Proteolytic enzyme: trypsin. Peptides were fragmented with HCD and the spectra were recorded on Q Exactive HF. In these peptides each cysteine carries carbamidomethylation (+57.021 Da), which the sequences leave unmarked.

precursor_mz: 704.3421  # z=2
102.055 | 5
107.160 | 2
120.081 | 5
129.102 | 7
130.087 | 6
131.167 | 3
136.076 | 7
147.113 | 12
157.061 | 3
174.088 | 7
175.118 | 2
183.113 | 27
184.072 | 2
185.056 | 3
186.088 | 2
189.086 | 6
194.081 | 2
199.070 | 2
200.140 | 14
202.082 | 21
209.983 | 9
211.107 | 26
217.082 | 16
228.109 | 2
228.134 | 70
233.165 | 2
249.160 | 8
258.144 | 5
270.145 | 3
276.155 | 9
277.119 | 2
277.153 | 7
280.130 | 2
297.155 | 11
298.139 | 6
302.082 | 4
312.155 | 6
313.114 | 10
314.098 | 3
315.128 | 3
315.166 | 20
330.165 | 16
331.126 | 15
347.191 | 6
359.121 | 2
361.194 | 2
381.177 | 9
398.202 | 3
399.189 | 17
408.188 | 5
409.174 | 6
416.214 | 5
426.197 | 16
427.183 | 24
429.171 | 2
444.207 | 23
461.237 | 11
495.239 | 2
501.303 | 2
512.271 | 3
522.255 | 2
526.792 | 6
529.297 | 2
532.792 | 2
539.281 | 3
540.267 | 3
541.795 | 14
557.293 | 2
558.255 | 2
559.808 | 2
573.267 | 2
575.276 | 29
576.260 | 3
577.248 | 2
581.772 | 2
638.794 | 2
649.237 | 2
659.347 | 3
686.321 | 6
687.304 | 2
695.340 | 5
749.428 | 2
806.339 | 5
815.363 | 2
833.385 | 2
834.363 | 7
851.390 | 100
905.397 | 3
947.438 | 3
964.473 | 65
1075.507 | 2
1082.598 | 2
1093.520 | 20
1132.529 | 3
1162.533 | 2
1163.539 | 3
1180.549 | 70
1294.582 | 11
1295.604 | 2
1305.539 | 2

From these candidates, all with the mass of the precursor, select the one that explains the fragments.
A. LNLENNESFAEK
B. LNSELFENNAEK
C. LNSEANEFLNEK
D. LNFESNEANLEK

It's B: LNSELFENNAEK. For the b and y ions, the match counts are 7 for A, 17 for B, 11 for C and 8 for D.

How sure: 99%
Fragment ions:
ion	m/z
y1+	147.113
y2+	276.155
y3+	347.191
y4+	461.237
y5+	575.276
y7+	851.390
y7++	426.197
y8+	964.473
y9+	1093.520
y10+	1180.549
y11+	1294.582
b2+	228.134
b3+	315.166
b4+	444.207
b5+	557.293
b8+	947.438
b10+	1132.529
y1-H2O+	129.102
y1-NH3+	130.087
y2-H2O+	258.144
y3-NH3+	330.165
y5-NH3+	558.255
y6-NH3+	687.304
y7-H2O+	833.385
y7-NH3+	834.363
y9-H2O+	1075.507
y10-H2O+	1162.533
y10-H2O++	581.772
y11-H2O++	638.794
b2-NH3+	211.107
b3-H2O+	297.155
b3-NH3+	298.139
b4-NH3+	427.183
b5-H2O+	539.281
b5-NH3+	540.267
a2+	200.140
a4+	416.214
a5+	529.297
p-H2O++	695.340
internal NS-CO	174.088
internal NS-H2O	184.072
internal NA	186.088
internal SE-CO	189.086
internal SE-H2O	199.070
internal NS	202.082
internal SE	217.082
internal FE	277.119
internal NSE-H2O	313.114
internal NAE	315.128
internal NSE	331.126
internal ENNA	429.171
Imm-E	102.055
Imm-F	120.081
y10-H2O+ isotope	1163.539